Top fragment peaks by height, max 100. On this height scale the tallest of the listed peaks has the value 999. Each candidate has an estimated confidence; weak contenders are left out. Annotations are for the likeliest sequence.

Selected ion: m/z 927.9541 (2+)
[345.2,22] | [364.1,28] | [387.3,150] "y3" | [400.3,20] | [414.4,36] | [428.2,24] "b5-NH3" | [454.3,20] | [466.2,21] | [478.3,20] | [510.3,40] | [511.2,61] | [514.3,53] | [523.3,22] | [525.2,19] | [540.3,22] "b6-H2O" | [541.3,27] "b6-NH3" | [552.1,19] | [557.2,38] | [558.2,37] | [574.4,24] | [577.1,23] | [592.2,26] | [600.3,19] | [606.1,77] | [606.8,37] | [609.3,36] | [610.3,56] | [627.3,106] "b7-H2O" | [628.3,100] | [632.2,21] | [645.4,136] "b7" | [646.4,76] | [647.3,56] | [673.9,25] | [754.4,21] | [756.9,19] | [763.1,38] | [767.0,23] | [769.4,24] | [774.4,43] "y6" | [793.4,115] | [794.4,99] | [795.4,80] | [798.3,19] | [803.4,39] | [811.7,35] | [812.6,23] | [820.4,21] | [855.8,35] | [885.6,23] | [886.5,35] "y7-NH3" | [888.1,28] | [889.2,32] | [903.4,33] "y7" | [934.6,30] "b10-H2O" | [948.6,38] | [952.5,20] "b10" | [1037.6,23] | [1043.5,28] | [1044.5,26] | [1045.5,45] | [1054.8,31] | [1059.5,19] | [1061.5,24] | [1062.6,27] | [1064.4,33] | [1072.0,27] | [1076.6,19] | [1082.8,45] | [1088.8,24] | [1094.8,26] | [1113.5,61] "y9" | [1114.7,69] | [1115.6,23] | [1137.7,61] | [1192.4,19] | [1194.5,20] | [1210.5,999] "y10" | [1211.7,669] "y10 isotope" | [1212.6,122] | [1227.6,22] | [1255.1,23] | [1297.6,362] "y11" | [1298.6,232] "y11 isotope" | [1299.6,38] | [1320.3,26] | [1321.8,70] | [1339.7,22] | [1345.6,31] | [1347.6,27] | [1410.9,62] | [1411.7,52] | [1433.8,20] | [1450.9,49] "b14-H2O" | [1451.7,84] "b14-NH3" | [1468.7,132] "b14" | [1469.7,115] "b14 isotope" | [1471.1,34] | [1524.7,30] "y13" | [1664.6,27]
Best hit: GSSVNLSPPLEQC(cam)VPDR
Conf.: 99%
Modifications: carbamidomethylation on C13
Formula: C77H127N23O28S
Precursor error: -0.3 ppm
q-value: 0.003
From protein: Prothrombin (F2, P00734)
Taxon: Homo sapiens
Observed mass: 1853.894 Da
Peptide ends: one end was not made by the enzyme
Residues whose order the peaks leave open: G1-V4, N5-L6, P9-L10, Q12-V14, P15-R17

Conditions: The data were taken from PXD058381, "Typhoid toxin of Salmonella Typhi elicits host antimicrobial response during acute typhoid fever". The sample is from Homo sapiens. Recorded for this sample: material: blood plasma, immunodepleted of 14 abundant proteins. The protease used was trypsin. How were the spectra acquired? On LTQ Orbitrap Elite, using CID. Fragment masses are of low resolution, good to about 0.5 m/z.